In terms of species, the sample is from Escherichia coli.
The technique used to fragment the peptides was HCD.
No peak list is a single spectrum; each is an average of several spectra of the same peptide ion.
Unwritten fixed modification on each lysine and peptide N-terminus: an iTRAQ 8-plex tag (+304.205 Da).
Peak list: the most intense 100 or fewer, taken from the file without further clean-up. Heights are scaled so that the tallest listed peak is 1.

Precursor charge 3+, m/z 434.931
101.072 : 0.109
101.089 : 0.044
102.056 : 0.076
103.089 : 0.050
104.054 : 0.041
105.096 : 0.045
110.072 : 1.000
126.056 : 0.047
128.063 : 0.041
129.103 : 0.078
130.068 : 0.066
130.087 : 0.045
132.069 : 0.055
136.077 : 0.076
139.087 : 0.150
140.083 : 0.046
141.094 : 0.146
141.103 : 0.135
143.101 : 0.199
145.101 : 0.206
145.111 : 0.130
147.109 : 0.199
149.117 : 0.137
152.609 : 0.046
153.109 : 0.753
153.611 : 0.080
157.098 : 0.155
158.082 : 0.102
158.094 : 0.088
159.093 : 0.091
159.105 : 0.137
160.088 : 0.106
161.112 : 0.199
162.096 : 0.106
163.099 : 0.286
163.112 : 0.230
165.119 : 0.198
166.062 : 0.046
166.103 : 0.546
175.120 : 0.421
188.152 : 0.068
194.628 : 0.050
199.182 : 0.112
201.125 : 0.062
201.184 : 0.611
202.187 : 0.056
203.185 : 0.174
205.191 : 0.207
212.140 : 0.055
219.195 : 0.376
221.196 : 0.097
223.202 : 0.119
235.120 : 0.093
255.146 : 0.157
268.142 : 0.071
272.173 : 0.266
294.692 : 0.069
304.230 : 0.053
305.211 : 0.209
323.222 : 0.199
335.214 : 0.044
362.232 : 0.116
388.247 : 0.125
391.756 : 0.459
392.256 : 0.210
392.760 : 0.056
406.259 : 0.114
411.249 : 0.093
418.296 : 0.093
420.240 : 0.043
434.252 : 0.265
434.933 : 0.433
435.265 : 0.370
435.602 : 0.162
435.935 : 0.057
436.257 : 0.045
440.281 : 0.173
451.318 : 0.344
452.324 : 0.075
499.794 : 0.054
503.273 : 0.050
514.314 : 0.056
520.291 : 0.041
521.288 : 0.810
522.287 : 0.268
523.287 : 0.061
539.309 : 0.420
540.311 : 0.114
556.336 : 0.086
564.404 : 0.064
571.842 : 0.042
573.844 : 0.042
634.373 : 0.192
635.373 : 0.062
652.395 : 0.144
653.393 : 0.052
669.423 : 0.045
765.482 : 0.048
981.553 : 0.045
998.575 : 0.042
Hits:
#1 TDLIQRPR: secure
Modified residues: only the fixed ones; Elemental formula: C49[13C]7H99N18[15N]O16; Matched intensity: 35%; Protein: Delta-aminolevulinic acid dehydratase (hemB, P0ACB2); Residues whose order the peaks leave open: Q5-R6
Peak labels:
mz,ion
101.072,immonium Q
158.094,y_1-NH3
175.120,y_1
255.146,y_2-NH3
272.173,y_2
305.211,intact tag
335.214,y_5++
391.756,y_6++
392.256,y_6++ iso1
392.760,y_6++ iso2
406.259,b_1
411.249,y_3-NH3
434.933,prec+++
435.265,prec+++ iso1
435.602,prec+++ iso2
435.935,prec+++ iso3
503.273,b_2-H2O
521.288,b_2
522.287,b_2 iso1
523.287,b_2 iso2
539.309,y_4-NH3
540.311,y_4-NH3 iso1
556.336,y_4
634.373,b_3
635.373,b_3 iso1
652.395,y_5-NH3
653.393,y_5-NH3 iso1
669.423,y_5
765.482,y_6-NH3